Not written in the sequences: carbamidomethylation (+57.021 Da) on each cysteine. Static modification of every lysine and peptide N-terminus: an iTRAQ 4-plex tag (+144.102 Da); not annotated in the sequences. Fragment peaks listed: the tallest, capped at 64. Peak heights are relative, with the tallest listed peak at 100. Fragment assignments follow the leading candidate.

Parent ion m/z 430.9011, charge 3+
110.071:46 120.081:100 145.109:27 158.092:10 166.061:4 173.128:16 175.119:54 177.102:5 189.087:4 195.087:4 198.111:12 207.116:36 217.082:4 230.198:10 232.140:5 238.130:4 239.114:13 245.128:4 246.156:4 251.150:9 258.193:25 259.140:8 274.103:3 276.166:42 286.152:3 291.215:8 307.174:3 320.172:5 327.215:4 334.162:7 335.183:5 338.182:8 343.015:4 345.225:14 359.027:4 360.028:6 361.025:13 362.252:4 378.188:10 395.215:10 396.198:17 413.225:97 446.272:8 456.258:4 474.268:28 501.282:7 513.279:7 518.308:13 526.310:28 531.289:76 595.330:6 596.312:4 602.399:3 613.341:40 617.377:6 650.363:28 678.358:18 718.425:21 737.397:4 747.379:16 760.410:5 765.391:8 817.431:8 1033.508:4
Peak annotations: 175.119 -> y1+ +R; 276.166 -> y2+ +T; 413.225 -> y3+ +H; 207.116 -> y3++; 526.310 -> y4+ +I; 613.341 -> y5+ +S; 307.174 -> y5++; 760.410 -> y6+ +F; 817.431 -> y7+ +G; 1033.508 -> y9+ +SE; 258.193 -> b1+ +L; 345.225 -> b2+ +S; 474.268 -> b3+ +E; 531.289 -> b4+ +G; 678.358 -> b5+ +F; 765.391 -> b6+ +S; 158.092 -> y1-NH3+; 259.140 -> y2-NH3+; 395.215 -> y3-H2O+; 396.198 -> y3-NH3+; 198.111 -> y3-H2O++; 595.330 -> y5-H2O+; 596.312 -> y5-NH3+; 327.215 -> b2-H2O+; 456.258 -> b3-H2O+; 513.279 -> b4-H2O+; 747.379 -> b6-H2O+; 230.198 -> a1+; 446.272 -> a3+; 650.363 -> a5+; 737.397 -> a6+; 189.087 -> internal SE-CO; 217.082 -> internal SE; 239.114 -> internal HT; 251.150 -> internal IH; 274.103 -> internal SEG; 320.172 -> internal SIH-H2O; 338.182 -> internal SIH; 110.071 -> imm H; 120.081 -> imm F; 145.109 -> tag ion
Top candidate: LSEGFSIHTR (very strong)
Formula: C54[13C]3H91N16[15N]O17 | Calculated mass: 1289.6850 Da | Precursor mass error: -2.7 ppm | Intensity explained: 84% | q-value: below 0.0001 | Observed mass: 1289.681 Da

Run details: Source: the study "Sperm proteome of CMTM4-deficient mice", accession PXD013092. The sample material stems from Mus musculus. Experimental condition: material: sperm; itraq mix: Cmtm4 knockout and wild type. The proteins had been digested by trypsin. The mass spectrometer used for acquisition was Q Exactive.